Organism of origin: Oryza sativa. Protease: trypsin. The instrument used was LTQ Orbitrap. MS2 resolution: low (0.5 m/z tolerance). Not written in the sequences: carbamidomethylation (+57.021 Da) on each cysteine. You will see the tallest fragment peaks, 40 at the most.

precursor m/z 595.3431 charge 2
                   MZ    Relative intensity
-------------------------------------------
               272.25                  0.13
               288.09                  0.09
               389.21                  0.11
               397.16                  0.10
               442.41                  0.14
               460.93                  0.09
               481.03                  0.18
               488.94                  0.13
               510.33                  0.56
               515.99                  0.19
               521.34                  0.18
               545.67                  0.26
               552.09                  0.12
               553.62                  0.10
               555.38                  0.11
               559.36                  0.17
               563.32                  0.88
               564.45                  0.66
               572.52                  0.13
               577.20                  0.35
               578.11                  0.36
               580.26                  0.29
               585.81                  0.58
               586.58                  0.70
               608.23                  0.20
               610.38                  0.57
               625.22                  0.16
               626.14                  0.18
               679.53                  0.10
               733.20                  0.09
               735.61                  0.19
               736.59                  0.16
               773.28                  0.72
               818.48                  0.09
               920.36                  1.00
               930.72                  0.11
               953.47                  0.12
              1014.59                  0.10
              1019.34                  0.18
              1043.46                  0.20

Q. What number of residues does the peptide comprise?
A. Its length is 11 residues.

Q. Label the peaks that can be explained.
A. 389.21 [a4], 397.16 [y3], 460.93 [y8(2+)], 510.33 [y9(2+)], 545.67 [y10(2+)], 580.26 [b5], 586.58 [p-18(2+)], 610.38 [y6], 773.28 [y7], 920.36 [y8], 1019.34 [y9], 1043.46 [b10]

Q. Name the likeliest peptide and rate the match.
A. VAVFYGGVHIK
Chance of being right: 99%

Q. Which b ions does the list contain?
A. b5 and b10.

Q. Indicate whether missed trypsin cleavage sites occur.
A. Count: 0.